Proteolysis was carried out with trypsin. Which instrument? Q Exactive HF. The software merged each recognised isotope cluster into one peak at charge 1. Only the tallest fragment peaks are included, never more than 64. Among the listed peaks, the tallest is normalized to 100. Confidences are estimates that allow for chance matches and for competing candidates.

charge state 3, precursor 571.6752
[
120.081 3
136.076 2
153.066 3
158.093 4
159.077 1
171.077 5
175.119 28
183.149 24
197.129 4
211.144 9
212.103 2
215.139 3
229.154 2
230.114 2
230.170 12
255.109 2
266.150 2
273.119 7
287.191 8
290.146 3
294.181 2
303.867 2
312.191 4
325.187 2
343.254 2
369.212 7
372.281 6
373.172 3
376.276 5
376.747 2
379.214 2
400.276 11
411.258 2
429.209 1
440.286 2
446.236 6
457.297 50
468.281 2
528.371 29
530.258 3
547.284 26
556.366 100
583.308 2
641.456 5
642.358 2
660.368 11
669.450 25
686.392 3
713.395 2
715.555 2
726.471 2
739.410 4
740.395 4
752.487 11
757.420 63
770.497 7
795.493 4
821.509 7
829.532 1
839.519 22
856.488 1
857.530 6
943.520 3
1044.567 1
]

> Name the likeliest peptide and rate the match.
[TMT6plex]-GLGVLTSVPLTGVDR [almost certain, 99%]

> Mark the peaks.
158.093 = y1-NH3, 159.077 = internal TG, 175.119 = y1, 183.149 = internal PL-CO, 197.129 = internal VP, 211.144 = internal PL, 215.139 = internal LT, 230.170 = whole tag, 273.119 = y2-NH3, 287.191 = b1, 290.146 = y2, 294.181 = internal PLT-H2O, 312.191 = internal PLT, 369.212 = internal PLTG, 372.281 = a2, 373.172 = internal TGVD, 379.214 = y7++, 400.276 = b2, 411.258 = internal VPLT, 429.209 = y4-NH3, 446.236 = y4, 457.297 = b3, 468.281 = internal PLTGV, 528.371 = a4, 530.258 = y5-NH3, 547.284 = y5, 556.366 = b4, 583.308 = internal PLTGVD, 641.456 = a5, 642.358 = y6-H2O, 660.368 = y6, 669.450 = b5, 739.410 = y7-H2O, 740.395 = y7-NH3, 752.487 = b6-H2O, 757.420 = y7, 770.497 = b6, 829.532 = a7, 839.519 = b7-H2O, 856.488 = y8, 857.530 = b7, 943.520 = y9, 1044.567 = y10

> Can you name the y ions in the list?
y1, y2, y4, y5, y6, y7, y8, y9 and y10.

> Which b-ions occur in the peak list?
b1, b2, b3, b4, b5, b6 and b7.

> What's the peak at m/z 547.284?
m/z: 547.284 | Ion: y5 | Description: the last 5 residues (TGVDR), charge 1+